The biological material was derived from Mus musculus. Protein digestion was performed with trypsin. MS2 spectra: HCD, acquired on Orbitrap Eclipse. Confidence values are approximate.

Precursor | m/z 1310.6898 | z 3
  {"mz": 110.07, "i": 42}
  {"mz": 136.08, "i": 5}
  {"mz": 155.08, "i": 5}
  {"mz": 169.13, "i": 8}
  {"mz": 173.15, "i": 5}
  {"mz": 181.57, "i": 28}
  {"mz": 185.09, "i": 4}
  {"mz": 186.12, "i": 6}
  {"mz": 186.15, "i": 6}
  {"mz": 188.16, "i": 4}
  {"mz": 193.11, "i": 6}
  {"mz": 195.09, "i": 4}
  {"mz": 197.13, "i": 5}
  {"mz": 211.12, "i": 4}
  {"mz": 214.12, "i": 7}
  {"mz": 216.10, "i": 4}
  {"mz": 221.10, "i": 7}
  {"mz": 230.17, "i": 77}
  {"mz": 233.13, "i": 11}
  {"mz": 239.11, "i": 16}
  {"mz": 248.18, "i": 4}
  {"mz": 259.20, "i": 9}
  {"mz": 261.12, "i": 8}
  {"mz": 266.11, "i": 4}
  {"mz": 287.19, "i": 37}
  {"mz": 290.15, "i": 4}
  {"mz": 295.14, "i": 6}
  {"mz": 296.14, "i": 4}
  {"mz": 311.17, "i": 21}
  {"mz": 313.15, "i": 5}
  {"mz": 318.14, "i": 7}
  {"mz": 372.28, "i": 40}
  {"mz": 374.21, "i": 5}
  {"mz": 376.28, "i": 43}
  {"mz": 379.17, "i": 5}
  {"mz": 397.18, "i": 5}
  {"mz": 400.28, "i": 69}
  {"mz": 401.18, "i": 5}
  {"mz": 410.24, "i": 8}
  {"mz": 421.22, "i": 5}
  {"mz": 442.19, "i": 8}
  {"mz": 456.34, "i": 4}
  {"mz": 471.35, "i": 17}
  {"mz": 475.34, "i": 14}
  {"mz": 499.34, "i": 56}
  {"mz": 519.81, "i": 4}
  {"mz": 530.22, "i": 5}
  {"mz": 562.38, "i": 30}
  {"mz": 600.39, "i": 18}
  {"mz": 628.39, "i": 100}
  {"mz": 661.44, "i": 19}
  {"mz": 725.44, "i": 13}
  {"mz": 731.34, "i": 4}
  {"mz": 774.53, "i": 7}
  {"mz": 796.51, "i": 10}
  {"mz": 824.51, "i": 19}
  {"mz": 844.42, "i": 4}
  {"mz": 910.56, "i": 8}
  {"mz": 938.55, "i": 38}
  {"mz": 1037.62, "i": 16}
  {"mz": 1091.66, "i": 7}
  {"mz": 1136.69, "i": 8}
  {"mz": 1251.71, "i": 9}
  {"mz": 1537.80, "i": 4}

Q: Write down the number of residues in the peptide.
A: A total of 33 residues.

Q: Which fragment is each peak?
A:
110.07: immonium H
136.08: immonium Y
155.08: int(GP)
169.13: int(PV-CO)
185.09: int(PS)
186.12: int(VN-CO)
197.13: int(PV)
211.12: int(TH-CO)
214.12: int(VN)
216.10: int(SQ)
221.10: int(TH-H2O)
230.17: cleaved tag
233.13: int(PY-CO)
239.11: int(TH)
259.20: a1
261.12: int(PY)
287.19: b1
295.14: int(PSQ-H2O)
296.14: int(GTH)
311.17: int(PVN)
313.15: int(PSQ)
318.14: int(GPY)
372.28: a2
374.21: int(PYI)
376.28: y1
397.18: int(GTHT)
400.28: b2
410.24: int(PVNV)
442.19: int(PSQE)
471.35: a3
475.34: y2
499.34: b3
562.38: y3
600.39: a4
628.39: b4
661.44: y4
725.44: b5
774.53: y5
796.51: a6
824.51: b6
910.56: a7
938.55: b7
1037.62: b8
1091.66: y8
1136.69: b9
1251.71: b10
1537.80: b13

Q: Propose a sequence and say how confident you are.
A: [TMT6plex]-GLVEPVNVVDNGDGTHTVTYTPSQEGPYIVSVK[TMT6plex] (confidence 0.99)

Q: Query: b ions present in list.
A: b1, b2, b3, b4, b5, b6, b7, b8, b9, b10 and b13.